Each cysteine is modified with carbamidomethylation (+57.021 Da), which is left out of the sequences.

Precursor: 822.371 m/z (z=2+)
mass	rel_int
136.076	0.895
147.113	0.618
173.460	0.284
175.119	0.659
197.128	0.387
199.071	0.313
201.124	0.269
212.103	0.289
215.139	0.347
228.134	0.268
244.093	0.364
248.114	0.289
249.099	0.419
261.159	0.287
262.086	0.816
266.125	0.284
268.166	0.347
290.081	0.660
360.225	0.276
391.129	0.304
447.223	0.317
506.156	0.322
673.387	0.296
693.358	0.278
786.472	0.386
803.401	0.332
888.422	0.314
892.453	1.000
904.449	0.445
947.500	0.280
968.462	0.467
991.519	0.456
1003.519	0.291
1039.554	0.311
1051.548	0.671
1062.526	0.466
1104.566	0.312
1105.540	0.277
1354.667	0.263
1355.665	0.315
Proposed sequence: CETDFVAQNADFVK (99%)
Modifications: only the fixed ones
Chemical formula: C71H106N18O25S
Matched intensity: 33%
Bond coverage: 7 of 13
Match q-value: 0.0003
Observed mass: 1642.727 Da
Marked peaks: 147.113 y1, 262.086 a2, 290.081 b2, 391.129 b3, 506.156 b4, 693.358 y6, 803.401 y7-H2O, 892.453 y8, 991.519 y9, 1354.667 y12, 1355.665 y12 iso1
Probably co-isolated: NKPSYSPNIECGDNVIIINADK (3+), giving 447.223 y4, 673.387 y6, 786.472 y7, 888.422 b8

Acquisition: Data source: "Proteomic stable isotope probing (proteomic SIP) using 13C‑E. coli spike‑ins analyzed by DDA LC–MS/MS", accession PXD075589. Experimental condition: organism: mouse gut microbiome with Escherichia coli spike-in; material: feces peptides spiked with E. coli peptides; treatment: 13C-labeled E. coli peptide spike-in; dose: 2 atom% 13C. Enzyme used for proteolysis: trypsin. MS2 spectra: HCD, acquired on Orbitrap Fusion.